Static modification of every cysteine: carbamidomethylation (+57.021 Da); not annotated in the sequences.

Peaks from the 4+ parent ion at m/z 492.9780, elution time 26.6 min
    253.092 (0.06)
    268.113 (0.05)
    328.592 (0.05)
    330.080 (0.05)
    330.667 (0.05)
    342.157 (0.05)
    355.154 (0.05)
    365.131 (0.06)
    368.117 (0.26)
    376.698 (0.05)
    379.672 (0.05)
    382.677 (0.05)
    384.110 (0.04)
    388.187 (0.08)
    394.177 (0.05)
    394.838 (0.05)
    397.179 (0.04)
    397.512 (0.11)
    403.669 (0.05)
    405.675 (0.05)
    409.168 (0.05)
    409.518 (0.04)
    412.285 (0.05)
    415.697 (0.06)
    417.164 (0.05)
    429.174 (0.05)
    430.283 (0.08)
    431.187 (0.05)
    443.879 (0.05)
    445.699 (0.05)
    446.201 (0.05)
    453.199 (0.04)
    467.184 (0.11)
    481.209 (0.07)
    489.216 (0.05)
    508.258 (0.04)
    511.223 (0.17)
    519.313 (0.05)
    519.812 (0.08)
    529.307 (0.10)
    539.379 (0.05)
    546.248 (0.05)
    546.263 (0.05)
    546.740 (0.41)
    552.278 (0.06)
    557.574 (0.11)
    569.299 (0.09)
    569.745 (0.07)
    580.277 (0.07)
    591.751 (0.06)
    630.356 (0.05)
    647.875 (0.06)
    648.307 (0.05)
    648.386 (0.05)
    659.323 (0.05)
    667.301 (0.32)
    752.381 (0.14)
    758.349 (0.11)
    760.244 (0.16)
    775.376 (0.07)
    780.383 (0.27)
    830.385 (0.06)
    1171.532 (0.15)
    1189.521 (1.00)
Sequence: SLVHDDLPAMDDDDVRR
Confidence in the match: very strong, 99%
Not ruled out: nothing close
Elemental formula: C80H129N25O31S
Error: -9.0 ppm
Organism: Caulobacter vibrioides
Measured neutral mass: 1967.883 Da
Peptide ends: one end was not made by the enzyme
Annotated peaks: y10 (1189.52), y9(2+) (546.74), b6 (667.30), b7 (780.38), HDD internal (368.12), y8(2+) (511.22), VHDD internal (467.18), y6-NH3 (758.35), y6(2+) (388.19), y3 (430.28), y6 (775.38), b5 (552.28), HD internal (253.09), y6-NH3(2+) (379.67), y7(2+)+i (446.20), y7(2+) (445.70), y10(3+) (397.18)

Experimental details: The sample originates from Caulobacter vibrioides NA1000. Sample details: strain: NA1000; medium: PYE. The sample was digested using trypsin. Run on timsTOF Pro.